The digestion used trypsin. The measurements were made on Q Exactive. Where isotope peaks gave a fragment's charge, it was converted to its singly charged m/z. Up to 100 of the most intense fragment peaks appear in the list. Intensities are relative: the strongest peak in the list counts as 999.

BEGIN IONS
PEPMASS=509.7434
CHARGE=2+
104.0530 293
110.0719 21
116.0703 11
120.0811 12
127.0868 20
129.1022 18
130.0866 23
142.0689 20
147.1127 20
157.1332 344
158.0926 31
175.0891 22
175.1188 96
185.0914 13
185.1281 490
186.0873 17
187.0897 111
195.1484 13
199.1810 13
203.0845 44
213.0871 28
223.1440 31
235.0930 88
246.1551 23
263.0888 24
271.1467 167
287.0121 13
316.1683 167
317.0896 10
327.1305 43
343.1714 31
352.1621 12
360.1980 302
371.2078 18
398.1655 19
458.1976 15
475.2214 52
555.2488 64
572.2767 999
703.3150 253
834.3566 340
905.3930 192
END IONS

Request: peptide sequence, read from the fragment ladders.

With m/z 509.7434 and charge 2+, the precursor has a neutral mass of 1017.472 Da.

y ladder, read from the C-terminal end, beginning with water plus a proton (19.018):
y1 175.1188: +156.1010 = R
y2 246.1551: +71.0363 = A
y3 360.1980: +114.0429 = N
y4 475.2214: +115.0234 = D
y5 572.2767: +97.0553 = P
y6 703.3150: +131.0383 = M
y7 834.3566: +131.0416 = M
y8 905.3930: +71.0364 = A
End of the y ladder to MH+: 113.09 = L/I

We read the b series from the N-terminus, starting from a proton (1.007):
b2 185.1281: +184.1208 = possibly A + L/I
b3 316.1683: +131.0402 = M

Calculated mass 1017.474 Da; matched peptide IAMMPDNAR. Telling L from I takes more than these masses.

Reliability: almost certain, 99%
Annotation: 175.1188 -> y1 +R | 246.1551 -> y2 +A | 360.1980 -> y3 +N | 475.2214 -> y4 +D | 572.2767 -> y5 +P | 703.3150 -> y6 +M | 352.1621 -> y6++ | 834.3566 -> y7 +M | 905.3930 -> y8 +A | 185.1281 -> b2 +IA | 316.1683 -> b3 +M | 158.0926 -> y1-NH3 | 343.1714 -> y3-NH3 | 458.1976 -> y4-NH3 | 555.2488 -> y5-NH3 | 157.1332 -> a2 | 175.0891 -> int AM-CO | 185.0914 -> int PD-CO | 186.0873 -> int NA | 203.0845 -> int AM | 213.0871 -> int PD | 235.0930 -> int MM-CO | 263.0888 -> int MM | 327.1305 -> int PDN | 398.1655 -> int PDNA | 104.0530 -> M immonium